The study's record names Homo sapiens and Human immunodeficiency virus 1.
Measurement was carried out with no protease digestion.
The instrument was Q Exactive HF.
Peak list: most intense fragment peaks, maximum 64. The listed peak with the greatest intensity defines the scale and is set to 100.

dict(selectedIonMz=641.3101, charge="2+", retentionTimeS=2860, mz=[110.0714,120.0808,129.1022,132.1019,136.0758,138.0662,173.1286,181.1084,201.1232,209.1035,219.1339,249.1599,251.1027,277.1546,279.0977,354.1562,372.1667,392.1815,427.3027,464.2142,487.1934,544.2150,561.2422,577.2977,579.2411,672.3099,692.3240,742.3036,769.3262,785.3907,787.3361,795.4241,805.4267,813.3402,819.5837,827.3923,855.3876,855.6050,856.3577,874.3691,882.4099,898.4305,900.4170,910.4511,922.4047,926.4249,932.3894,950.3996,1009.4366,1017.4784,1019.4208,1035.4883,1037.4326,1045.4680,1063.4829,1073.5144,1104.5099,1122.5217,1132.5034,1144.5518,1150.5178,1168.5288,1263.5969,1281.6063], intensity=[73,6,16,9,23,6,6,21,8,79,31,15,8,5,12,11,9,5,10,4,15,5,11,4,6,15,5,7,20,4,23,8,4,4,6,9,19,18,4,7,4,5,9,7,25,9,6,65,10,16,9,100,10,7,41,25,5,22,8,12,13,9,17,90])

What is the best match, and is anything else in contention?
{"HAYDGKDYISL": "99%"}

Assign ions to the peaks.
110.0714,immonium H
132.1019,y1+
136.0758,immonium Y
181.1084,a2+
201.1232,y2-H2O+
209.1035,b2+
219.1339,y2+
249.1599,internal-YI-CO
251.1027,internal-YD-CO
277.1546,internal-YI
279.0977,internal-YD
354.1562,b3-H2O+
372.1667,b3+
392.1815,internal-DYI
464.2142,internal-YDGK
487.1934,b4+
544.2150,b5+
672.3099,b6+
769.3262,b7-H2O+
787.3361,b7+
795.4241,y7+
910.4511,y8+
922.4047,a8+
932.3894,b8-H2O+
950.3996,b8+
1035.4883,a9+
1045.4680,b9-H2O+
1063.4829,b9+
1073.5144,y9+
1122.5217,a10+
1132.5034,b10-H2O+
1144.5518,y10+
1150.5178,b10+
1281.6063,p+